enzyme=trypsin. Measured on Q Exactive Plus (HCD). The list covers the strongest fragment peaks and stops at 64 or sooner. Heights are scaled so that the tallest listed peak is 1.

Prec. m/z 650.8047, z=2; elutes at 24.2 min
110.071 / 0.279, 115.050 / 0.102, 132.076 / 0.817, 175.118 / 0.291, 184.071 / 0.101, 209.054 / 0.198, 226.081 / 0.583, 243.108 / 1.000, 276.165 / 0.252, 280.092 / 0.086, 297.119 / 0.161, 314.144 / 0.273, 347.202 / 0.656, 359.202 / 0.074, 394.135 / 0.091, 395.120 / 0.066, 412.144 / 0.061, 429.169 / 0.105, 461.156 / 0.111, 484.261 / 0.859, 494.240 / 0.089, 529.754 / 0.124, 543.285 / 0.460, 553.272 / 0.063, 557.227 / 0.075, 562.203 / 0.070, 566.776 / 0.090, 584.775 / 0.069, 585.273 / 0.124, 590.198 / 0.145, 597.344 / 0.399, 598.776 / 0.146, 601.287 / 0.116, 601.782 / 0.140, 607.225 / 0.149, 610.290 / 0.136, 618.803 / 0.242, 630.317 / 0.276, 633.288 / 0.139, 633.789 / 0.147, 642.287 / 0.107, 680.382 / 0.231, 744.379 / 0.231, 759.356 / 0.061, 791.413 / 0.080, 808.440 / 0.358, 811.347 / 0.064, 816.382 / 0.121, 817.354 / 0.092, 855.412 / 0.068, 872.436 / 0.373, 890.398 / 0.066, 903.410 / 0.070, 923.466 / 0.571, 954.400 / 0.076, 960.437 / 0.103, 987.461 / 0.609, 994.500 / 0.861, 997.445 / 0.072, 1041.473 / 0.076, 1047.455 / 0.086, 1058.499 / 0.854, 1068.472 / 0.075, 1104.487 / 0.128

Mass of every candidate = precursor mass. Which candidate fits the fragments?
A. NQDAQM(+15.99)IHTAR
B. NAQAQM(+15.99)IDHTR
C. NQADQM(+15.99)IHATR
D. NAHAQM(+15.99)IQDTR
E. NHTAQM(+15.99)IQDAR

Option C, NQADQM(+15.99)IHATR. How many b and y ions does each candidate match? 13 for A, 5 for B, 17 for C, 2 for D and 1 for E.

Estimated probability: 0.99
Fragment ions: 110.071 imm(H), 175.118 y1, 226.081 b2-NH3, 243.108 b2, 276.165 y2, 297.119 b3-NH3, 314.144 b3, 347.202 y3, 412.144 b4-NH3, 429.169 b4, 484.261 y4, 494.240 y8^2, 529.754 y9^2, 557.227 b5, 584.775 y10-H2O^2, 585.273 y10-NH3^2, 597.344 y5, 618.803 parent-CH4SO^2, 642.287 parent-NH3^2, 680.382 y6-CH4SO, 744.379 y6, 808.440 y7-CH4SO, 817.354 b7, 855.412 y7-NH3, 872.436 y7, 923.466 y8-CH4SO, 954.400 b8, 987.461 y8, 994.500 y9-CH4SO, 1041.473 y9-NH3, 1058.499 y9